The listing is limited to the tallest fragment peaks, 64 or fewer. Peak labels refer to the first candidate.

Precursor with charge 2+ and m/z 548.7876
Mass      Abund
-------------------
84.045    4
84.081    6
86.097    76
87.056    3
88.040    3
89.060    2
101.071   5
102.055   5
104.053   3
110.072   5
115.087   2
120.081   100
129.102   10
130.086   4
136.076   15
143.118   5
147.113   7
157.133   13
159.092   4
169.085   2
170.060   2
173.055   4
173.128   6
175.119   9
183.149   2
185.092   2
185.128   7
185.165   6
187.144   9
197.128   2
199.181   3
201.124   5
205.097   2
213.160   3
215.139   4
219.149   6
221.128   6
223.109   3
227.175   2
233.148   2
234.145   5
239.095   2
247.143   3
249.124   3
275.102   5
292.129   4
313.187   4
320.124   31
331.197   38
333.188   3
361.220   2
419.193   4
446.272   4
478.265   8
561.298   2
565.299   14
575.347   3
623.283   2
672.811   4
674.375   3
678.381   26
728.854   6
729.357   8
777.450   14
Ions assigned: {"y(1) +K": 147.113, "y(2) +S": 234.145, "y(3) +P": 331.197, "y(4) +F": 478.265, "y(5) +S": 565.299, "y(6) +I": 678.381, "y(7) +V": 777.450, "b(2) +DG": 173.055, "b(3) +F": 320.124, "b(4) +V": 419.193, "y(1)-H2O": 129.102, "y(1)-NH3": 130.086, "y(3)-H2O": 313.187, "a(1)": 88.040, "a(3)": 292.129, "internal-IS-CO": 173.128, "internal-PS": 185.092, "internal-VI-CO": 185.165, "internal-IS": 201.124, "internal-GF": 205.097, "internal-VI": 213.160, "internal-FV-CO": 219.149, "internal-FV": 247.143, "imm K-NH3": 84.081, "imm L/I": 86.097, "imm F": 120.081}
Candidate: DGFVISFPSK
How sure: firm
Error: +0.5 ppm; Intensity explained: 70%; Bond coverage: 8 of 9; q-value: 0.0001; Source protein: Uridine kinase (GL50803_0016549, A8BIZ7); Location: 247-256; Protein's organism: Giardia intestinalis; Precursor neutral mass: 1095.561 Da; Order not fixed by the main ion series: D1-G2

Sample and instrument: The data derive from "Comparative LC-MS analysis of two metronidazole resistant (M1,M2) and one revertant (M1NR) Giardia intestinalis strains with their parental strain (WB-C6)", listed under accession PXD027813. The sample comes from Giardia lamblia ATCC 50803. Recorded for this sample: material: trophozoite cells; medium: TYI-S-33; strain: WB-C6; genotype: parental, metronidazole sensitive. enzyme=trypsin. Recorded with HCD fragmentation (instrument: Q Exactive Plus).